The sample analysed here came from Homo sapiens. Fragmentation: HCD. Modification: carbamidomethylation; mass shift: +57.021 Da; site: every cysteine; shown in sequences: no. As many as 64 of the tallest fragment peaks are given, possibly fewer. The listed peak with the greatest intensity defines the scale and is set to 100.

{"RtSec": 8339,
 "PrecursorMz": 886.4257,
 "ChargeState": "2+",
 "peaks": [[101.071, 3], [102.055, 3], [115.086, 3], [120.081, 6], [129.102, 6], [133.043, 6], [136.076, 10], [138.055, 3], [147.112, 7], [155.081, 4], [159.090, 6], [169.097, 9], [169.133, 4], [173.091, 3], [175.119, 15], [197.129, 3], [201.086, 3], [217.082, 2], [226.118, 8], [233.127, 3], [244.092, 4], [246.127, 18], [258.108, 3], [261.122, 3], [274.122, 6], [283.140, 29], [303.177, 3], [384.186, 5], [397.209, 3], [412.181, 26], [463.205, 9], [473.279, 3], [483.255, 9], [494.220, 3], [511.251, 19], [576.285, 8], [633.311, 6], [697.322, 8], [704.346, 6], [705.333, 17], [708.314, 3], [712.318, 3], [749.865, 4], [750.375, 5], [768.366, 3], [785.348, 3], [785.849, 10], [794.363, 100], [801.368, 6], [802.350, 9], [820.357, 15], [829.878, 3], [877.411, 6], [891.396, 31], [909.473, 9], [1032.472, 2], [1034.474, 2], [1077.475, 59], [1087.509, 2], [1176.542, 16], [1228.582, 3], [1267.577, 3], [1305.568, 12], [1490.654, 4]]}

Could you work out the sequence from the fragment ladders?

A precursor at m/z 886.4257 with charge 2+ means a neutral mass of 1770.837 Da.

From the C-terminus, the y series, with water plus one proton (19.018) as its origin:
y1 175.119: +156.101 = R
y2 303.177: +128.058 = Q
y3 463.205: +160.028 = C(+57.02)
y4 576.285: +113.080 = L/I
y5 705.333: +129.048 = E
y6 820.357: +115.024 = D
y7 891.396: +71.039 = A
y8 1077.475: +186.079 = W
y9 1176.542: +99.067 = V
y10 1305.568: +129.026 = E
y12 1490.654: +185.086 = maybe A + N, or G + Q; order not shown
Remainder from the last y ion to MH+: 281.19 = residues left unassigned

Reading, N- to C-terminus: (281.19 Da)(185.086 Da)EVWADELCQR (unresolved stretches are given as masses). Read L as L or I.

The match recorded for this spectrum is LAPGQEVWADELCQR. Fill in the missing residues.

281.19: LAP, 281.174 by calculation
185.086: GQ, 185.080 by calculation
The peptide's calculated mass is 1770.836 Da.

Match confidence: high, 99%
Ion assignments: Q immonium at 101.071 | E immonium at 102.055 | C(cam) immonium at 133.043 | internal-PG at 155.081 | W immonium at 159.090 | internal-AP at 169.097 | y1+ at 175.119 | internal-APG at 226.118 | internal-LC-CO at 246.127 | internal-QE at 258.108 | internal-LC at 274.122 | internal-PGQ at 283.140 | y2+ at 303.177 | internal-PGQE at 412.181 | y3+ at 463.205 | internal-PGQEV at 511.251 | y4+ at 576.285 | y5+ at 705.333 | y11-H2O++ at 708.314 | y13-H2O++ at 785.348 | y13-NH3++ at 785.849 | y13++ at 794.363 | y6-H2O+ at 802.350 | y6+ at 820.357 | y14++ at 829.878 | prec-H2O++ at 877.411 | y7+ at 891.396 | y8+ at 1077.475 | y9+ at 1176.542 | y10+ at 1305.568 | y12+ at 1490.654